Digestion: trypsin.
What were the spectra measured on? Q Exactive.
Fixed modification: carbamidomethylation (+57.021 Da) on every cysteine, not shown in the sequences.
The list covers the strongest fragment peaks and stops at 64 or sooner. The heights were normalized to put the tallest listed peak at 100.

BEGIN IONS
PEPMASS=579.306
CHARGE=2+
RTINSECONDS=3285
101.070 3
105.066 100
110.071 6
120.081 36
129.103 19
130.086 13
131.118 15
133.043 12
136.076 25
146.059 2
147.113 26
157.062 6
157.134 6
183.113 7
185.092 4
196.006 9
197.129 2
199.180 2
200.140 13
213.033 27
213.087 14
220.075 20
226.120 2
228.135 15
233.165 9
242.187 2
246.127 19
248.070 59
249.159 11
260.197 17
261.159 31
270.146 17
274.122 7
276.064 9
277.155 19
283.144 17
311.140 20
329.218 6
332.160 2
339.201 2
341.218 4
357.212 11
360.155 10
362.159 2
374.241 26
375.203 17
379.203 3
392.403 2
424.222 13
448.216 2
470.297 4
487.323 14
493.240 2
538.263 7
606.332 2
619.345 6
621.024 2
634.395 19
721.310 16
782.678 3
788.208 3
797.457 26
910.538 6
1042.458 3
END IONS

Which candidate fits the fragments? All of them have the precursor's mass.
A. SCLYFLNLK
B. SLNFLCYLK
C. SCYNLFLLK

Result: A, SCLYFLNLK.

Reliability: 0.99
Peak identities: [(120.081, "Imm-F"), (129.103, "y1-H2O"), (130.086, "y1-NH3"), (133.043, "Imm-C(cam)"), (136.076, "Imm-Y"), (147.113, "y1"), (220.075, "a2"), (242.187, "y2-H2O"), (248.070, "b2"), (260.197, "y2"), (341.218, "internal-LNL"), (357.212, "y3-NH3"), (374.241, "y3"), (375.203, "internal-FLN"), (424.222, "internal-LYF"), (470.297, "y4-NH3"), (487.323, "y4"), (538.263, "internal-YFLN"), (634.395, "y5"), (797.457, "y6"), (910.538, "y7")]